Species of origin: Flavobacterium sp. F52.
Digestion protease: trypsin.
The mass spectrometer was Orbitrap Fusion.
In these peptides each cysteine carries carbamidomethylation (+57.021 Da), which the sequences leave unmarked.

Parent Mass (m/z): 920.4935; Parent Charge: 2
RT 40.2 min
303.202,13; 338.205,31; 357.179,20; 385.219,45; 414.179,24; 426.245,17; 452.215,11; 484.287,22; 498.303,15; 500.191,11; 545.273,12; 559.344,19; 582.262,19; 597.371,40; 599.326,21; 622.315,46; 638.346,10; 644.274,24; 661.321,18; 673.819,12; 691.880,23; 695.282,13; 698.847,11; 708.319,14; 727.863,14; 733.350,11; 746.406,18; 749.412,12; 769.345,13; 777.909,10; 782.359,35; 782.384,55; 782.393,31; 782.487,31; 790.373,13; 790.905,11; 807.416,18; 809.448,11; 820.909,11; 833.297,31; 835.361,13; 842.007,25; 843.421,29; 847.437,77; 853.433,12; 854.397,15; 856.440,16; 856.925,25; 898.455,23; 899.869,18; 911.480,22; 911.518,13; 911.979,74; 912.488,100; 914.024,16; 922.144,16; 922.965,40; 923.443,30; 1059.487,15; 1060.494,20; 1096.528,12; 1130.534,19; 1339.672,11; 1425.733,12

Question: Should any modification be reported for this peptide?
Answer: Nope.

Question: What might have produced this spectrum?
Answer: RIDLETDTDAILSHLK
Posterior probability: 99%
Also possible: none

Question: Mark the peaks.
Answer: {"b3": 385.219, "y4": 484.287, "b4": 498.303, "y5": 597.371, "b11^2": 622.315, "b14-NH3^2": 782.384, "b14^2": 790.905, "b7": 843.421, "b15^2": 847.437, "parent-H2O^2": 911.480, "parent-NH3^2": 911.979, "parent-NH3^2 M+1": 912.488, "b9": 1059.487, "b10": 1130.534, "b12-NH3": 1339.672, "b13-H2O": 1425.733}

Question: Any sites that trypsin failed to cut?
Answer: After R1; 1 in total.